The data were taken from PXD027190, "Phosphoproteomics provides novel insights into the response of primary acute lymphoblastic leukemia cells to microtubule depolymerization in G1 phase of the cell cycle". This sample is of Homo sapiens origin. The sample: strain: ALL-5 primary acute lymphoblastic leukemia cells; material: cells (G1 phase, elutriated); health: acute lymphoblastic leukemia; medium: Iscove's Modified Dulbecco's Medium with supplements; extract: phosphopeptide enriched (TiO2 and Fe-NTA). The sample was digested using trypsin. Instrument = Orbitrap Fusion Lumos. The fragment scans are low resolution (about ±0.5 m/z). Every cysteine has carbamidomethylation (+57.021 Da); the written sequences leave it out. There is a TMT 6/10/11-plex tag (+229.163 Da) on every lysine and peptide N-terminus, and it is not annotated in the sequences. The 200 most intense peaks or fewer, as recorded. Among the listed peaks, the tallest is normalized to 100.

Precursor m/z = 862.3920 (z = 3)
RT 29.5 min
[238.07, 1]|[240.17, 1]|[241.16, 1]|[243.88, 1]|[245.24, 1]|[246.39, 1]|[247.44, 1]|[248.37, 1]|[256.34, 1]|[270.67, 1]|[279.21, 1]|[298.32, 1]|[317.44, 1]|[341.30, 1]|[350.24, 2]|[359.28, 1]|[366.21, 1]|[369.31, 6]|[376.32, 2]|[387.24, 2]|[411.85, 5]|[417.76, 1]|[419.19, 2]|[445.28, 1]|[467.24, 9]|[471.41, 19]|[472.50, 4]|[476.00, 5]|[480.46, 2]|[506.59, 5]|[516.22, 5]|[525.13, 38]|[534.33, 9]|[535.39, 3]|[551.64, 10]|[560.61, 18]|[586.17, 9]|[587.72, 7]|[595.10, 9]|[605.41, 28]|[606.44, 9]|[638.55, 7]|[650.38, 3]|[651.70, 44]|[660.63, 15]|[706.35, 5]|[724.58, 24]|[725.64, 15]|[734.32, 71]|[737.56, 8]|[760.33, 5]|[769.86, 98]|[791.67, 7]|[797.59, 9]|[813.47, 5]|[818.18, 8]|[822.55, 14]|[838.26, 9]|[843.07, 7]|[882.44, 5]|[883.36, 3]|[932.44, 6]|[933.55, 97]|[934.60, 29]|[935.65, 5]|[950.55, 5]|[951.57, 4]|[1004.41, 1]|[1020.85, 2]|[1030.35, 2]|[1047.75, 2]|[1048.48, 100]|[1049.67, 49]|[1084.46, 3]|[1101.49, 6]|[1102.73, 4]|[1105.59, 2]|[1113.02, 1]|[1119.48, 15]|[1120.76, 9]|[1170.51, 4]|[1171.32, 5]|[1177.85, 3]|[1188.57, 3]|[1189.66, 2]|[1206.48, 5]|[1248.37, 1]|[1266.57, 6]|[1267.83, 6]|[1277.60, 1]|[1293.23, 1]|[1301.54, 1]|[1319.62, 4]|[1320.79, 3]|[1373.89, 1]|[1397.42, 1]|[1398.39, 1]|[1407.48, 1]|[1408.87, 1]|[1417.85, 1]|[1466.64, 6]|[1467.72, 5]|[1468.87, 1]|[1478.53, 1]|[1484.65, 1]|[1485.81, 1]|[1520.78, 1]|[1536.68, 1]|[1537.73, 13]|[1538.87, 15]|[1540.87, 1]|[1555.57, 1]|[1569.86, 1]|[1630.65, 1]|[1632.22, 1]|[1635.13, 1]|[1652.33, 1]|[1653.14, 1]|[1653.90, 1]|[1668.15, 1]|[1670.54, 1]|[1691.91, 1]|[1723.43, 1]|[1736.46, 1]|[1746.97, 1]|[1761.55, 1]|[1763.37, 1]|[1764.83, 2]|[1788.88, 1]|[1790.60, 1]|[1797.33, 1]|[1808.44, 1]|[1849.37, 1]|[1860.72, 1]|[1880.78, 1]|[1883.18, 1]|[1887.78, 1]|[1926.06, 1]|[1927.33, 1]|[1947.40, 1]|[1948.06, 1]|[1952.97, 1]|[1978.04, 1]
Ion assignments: y(10) 1048.48, b(13)^2 769.86, b(7) 933.55, b(12)^2 734.32, y(10) M+1 1049.67, b(11)-H2O^2 651.70, y(10)^2 525.13, b(7) M+1 934.60, y(8)-H3PO4 724.58, y(5) 471.41, y(11)^2 560.61, y(11) 1119.48, y(15)-NH3 1538.87, b(11)^2 660.63, y(8) 822.55, b(13) 1537.73, b(9)^2 or y(11)-H2O^2 551.64, b(10)^2 595.10, b(7)^2 or y(9)-H2O^2 467.24, b(14)^2 or y(16)-H2O^2 818.18, b(5) 737.56, y(6) 638.55, y(12) 1266.57, y(10)-H3PO4^2 476.00, y(10)-H3PO4 950.55, b(15)^2 882.44, y(8)^2 411.85, y(5) M+1 472.50, b(11) 1319.62, b(11) M+1 1320.79, b(10) 1188.57, b(10) M+1 1189.66
Matches:
1. SAM[Oxidation]DSPVPASMFAPEPSS[Phospho]PGAAR, 0.95
2. SAM[Oxidation]DSPVPASMFAPEPS[Phospho]SPGAAR, 0.05
Too few site-determining ions to place the modification firmly.
Modifications: oxidation on M3 and phosphorylation on S18 | Molecular formula: C104[13C]4H171N27[15N]O39PS2 | Calculated mass: 2584.1542 Da | Mass error: -0.0 ppm | Explained intensity: 74% | Taxon: Homo sapiens | Observed mass: 2584.154 Da | Order not shown by the fragments: S1-S5, P6-V7, P8-S10, P14-E15, P16-S17, P19-R23